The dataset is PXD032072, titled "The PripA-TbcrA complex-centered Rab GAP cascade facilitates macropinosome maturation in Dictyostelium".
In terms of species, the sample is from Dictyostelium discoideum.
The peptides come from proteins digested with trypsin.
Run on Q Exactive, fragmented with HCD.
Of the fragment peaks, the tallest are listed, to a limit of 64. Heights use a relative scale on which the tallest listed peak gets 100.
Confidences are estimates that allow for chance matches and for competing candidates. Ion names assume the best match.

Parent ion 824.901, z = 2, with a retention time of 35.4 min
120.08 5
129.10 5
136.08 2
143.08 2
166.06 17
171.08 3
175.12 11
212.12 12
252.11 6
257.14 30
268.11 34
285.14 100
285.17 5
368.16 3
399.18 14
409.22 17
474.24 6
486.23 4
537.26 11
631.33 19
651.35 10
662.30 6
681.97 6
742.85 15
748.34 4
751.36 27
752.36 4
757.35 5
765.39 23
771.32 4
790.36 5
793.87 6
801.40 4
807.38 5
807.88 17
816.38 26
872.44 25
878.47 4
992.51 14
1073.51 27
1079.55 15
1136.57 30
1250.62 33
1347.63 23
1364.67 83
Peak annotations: y_1 at 175.12 | y_3 at 409.22 | y_5 at 651.35 | y_6 at 765.39 | y_7 at 878.47 | y_8 at 992.51 | y_9 at 1079.55 | y_10 at 1136.57 | y_11 at 1250.62 | y_12 at 1364.67 | y_13++ at 751.36 | b_2 at 285.14 | b_3 at 399.18 | b_7 at 771.32 | y_12-NH3 at 1347.63 | y_13-NH3++ at 742.85 | a_2 at 257.14 | prec-NH3++ at 816.38 | HN internal at 252.11 | F immonium at 120.08
First choice: FHNNGSNINLESFR
Reliability: 0.99
Close rivals: none close
Molecular formula: C71H105N23O23
Matched intensity: 67%
Bonds covered: 11 of 13
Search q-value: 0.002
From protein: PH domain-containing protein DDB_G0275795 (DDB_G0275795, Q1ZXL0)
Species: Dictyostelium discoideum
Neutral mass: 1647.787 Da
Cleavage: one end was not made by the enzyme
Order not shown by the fragments: L10-E11, S12-F13